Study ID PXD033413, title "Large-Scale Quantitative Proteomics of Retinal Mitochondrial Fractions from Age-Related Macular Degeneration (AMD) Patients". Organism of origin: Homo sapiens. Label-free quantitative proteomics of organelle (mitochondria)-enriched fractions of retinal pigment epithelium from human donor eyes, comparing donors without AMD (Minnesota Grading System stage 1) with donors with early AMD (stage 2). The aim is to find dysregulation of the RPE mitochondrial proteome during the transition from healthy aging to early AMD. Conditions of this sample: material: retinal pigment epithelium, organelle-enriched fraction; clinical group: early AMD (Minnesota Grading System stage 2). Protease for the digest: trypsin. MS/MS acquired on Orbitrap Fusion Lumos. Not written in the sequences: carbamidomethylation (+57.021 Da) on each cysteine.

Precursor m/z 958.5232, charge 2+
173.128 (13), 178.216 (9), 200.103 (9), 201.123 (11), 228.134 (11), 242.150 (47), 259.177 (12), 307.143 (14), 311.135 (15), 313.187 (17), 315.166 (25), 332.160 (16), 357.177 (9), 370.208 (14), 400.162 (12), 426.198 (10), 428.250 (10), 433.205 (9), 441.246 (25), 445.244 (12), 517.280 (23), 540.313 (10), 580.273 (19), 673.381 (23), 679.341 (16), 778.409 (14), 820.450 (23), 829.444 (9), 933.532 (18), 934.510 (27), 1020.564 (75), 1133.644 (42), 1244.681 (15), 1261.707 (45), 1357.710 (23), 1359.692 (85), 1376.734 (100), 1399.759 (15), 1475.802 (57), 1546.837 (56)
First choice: GALQAVDQLSLFRPLCK
Match probability: 99%
Chemical formula: C85H142N24O24S
Monoisotopic mass: 1915.0350 Da
Precursor error: -1.6 ppm
Explained intensity: 67%
Backbone bonds with an ion: 12 of 16
Source protein: 2-hydroxyacyl-CoA lyase 2 (ILVBL, A1L0T0)
Protein's organism: Homo sapiens
Identified fragments: 173.128 is int(LS-28), 200.103 is int(QA), 201.123 is int(LS), 242.150 is b3, 307.143 is y2, 313.187 is int(ALQ), 357.177 is int(DQL), 370.208 is b4, 441.246 is b5, 517.280 is y4, 540.313 is b6, 673.381 is y5, 820.450 is y6, 829.444 is y14-17^2, 933.532 is y7, 1020.564 is y8, 1133.644 is y9, 1244.681 is y10-17, 1261.707 is y10, 1376.734 is y11, 1399.759 is b13, 1475.802 is y12, 1546.837 is y13